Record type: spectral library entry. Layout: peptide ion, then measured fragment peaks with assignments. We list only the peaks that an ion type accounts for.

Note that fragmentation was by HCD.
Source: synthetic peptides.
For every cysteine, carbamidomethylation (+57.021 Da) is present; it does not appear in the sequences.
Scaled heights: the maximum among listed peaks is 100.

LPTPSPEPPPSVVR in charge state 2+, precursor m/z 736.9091
157.097	5	internal PS-CO
167.081	3	internal PS-H2O
171.113	7	internal PT-CO
175.119	7	y1
181.097	4	internal PT-H2O
183.149	14	a2
185.092	10	internal PS
199.108	20	internal PT
211.144	22	b2
227.103	18	internal PE
268.130	4	internal TPS-H2O
286.140	4	internal TPS
312.192	11	b3
314.135	4	internal SPE
376.226	61	y7++
383.191	4	internal PTPS
411.186	7	internal PSPE
480.272	3	y9-H2O++
489.276	11	y9++
532.792	4	y10++
557.339	7	y5
581.315	4	y11++
654.394	14	y6
734.422	9	y7-NH3
751.446	100	y7
880.488	6	y8
977.541	34	y9
1064.572	13	y10
1161.627	36	y11
1262.673	11	y12
Probability: 99%

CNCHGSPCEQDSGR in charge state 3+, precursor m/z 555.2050
102.054	14	imm(E)
110.071	15	imm(H)
133.043	34	a1
158.092	12	y1-NH3
175.119	15	y1
215.114	8	y2-NH3
230.096	23	internal PC-CO
232.138	11	y2
258.091	15	internal PC
272.629	11	y5-H2O++
275.081	7	b2
281.632	7	y5++
282.118	7	internal HGS
290.079	11	internal CE
298.096	7	internal CH
302.147	7	y3-NH3
315.099	11	b5++
319.172	100	y3
349.611	14	b6-H2O++
355.117	8	internal CHG
358.616	17	b6++
387.135	10	internal PCE
434.199	53	y4
435.110	17	b3
442.147	7	internal CHGS
474.696	18	y8++
545.229	36	y5-NH3
562.257	57	y5
629.192	16	b5
673.291	22	y6-H2O
688.229	17	a6
691.301	75	y6
698.217	25	b6-H2O
699.198	27	b6-NH3
716.227	67	b6
834.312	10	y7-NH3
851.327	44	y7
948.384	17	y8
973.311	8	b8
1092.434	8	y10
Probability: 99%

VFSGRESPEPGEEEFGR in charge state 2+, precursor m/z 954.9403
158.093	3	y1-NH3
175.119	12	y1
219.149	6	a2
232.140	3	y2
247.145	4	b2
362.180	3	y3-NH3
379.209	29	y3
508.253	20	y4
547.297	10	b5
637.298	24	y5
648.345	3	a6
676.340	18	b6
746.349	3	b7-NH3
763.374	10	b7
766.344	3	y6
788.355	8	y14++
823.358	5	y7
831.859	11	y15++
903.385	10	y8-NH3
920.411	100	y8
945.937	76	precursor-H2O++
961.470	6	a9
989.467	87	b9
1146.501	22	y10
1233.535	23	y11
1272.586	21	b12
1362.578	10	y12
1401.605	17	b13
1530.686	25	b14
1558.672	3	y14-NH3
1734.773	7	b16
Probability: 99%